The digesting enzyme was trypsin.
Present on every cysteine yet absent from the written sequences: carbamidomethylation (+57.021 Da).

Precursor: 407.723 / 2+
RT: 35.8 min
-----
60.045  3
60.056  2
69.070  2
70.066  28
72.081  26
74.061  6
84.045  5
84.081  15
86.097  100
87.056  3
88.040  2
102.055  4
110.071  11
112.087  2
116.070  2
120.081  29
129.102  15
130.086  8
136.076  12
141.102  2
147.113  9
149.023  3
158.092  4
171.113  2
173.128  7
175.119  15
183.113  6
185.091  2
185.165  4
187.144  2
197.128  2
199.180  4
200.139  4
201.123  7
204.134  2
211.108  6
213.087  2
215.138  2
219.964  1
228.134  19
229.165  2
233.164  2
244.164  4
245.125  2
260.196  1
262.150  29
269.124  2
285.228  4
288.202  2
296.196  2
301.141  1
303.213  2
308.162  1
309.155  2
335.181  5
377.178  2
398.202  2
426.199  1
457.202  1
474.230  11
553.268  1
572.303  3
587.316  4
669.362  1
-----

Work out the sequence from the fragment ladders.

The precursor m/z of 407.723 at charge 2+ translates to a neutral mass of 813.431 Da.

In the y series, reading runs from the C-terminus and begins at water plus a proton (19.018):
y1 175.119: +156.101 = R
y2 262.150: +87.031 = S
y3 377.178: +115.028 = D
y4 474.230: +97.052 = P
y5 587.316: +113.086 = L/I
From the last y ion to the intact peptide (MH+): 227.12 = a gap that may be A + R, or L/I + N, or Q + V (this step gives no order)

Sequence with mass gaps: [227.12]LPDSR. L = Leu or Ile.

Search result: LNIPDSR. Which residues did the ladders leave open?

Gap 227.12 -> LN (227.127)
The whole peptide comes to 813.434 Da, against 813.431 measured.

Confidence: 99%
Fragment assignments:
ion	m/z
S immonium	60.045
P immonium	70.066
L/I immonium	86.097
N immonium	87.056
D immonium	88.040
R-NH3 immonium	112.087
y1-NH3+	158.092
y1+	175.119
int PD-CO	185.091
a2+	200.139
b2-NH3+	211.108
int PD	213.087
b2+	228.134
y2-NH3+	245.125
y2+	262.150
y3+	377.178
y4-NH3+	457.202
y4+	474.230
y5+	587.316